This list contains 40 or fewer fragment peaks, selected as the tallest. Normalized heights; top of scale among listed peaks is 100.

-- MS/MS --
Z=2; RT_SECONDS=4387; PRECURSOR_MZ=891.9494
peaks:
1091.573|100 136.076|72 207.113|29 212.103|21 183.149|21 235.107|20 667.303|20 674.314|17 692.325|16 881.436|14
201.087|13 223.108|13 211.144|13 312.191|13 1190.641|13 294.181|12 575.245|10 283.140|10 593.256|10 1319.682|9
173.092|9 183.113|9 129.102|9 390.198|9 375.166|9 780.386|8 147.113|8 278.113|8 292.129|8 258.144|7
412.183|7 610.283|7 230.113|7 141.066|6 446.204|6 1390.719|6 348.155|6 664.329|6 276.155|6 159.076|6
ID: YAGTAEVPITLGGYNEK
How sure: 0.99
Theoretical neutral mass: 1781.8836 Da | Explained intensity: 92% | Cleavages seen: 13 of 16 | Source protein: Uncharacterized protein (Bma-dig-1, A0A4E9F4E4) | Species: Brugia malayi | Neutral mass: 1781.884 Da
Labelled peaks:
129.102 y1-H2O
136.076 immonium Y
141.066 internal GT-H2O
147.113 y1
159.076 internal GT
173.092 internal TA
183.149 internal PI-CO
201.087 internal AE
207.113 a2
211.144 internal PI
212.103 internal AGT-H2O
230.113 internal AGT
235.107 b2
258.144 y2-H2O
276.155 y2
278.113 internal YN
292.129 b3
294.181 internal PIT-H2O
312.191 internal PIT
375.166 b4-H2O
390.198 y3
446.204 b5-H2O
575.245 b6-H2O
593.256 b6
610.283 y5
664.329 a7
667.303 y6
674.314 b7-H2O
692.325 b7
780.386 y7
881.436 y8
1091.573 y10
1190.641 y11
1319.682 y12
1390.719 y13

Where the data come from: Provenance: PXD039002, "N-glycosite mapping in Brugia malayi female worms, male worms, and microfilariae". The sample was obtained from Brugia malayi. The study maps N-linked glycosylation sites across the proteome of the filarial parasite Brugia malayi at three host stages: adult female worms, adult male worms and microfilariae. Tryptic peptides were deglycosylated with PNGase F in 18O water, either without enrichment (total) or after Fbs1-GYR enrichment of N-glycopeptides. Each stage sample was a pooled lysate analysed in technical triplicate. Conditions of this sample: material: microfilariae; time: microfilariae; treatment: PNGase F deglycosylation in 18O water; extract: total tryptic peptides (no enrichment). Digestion enzyme: trypsin. Instrument used: Q Exactive. Fragmentation used: HCD.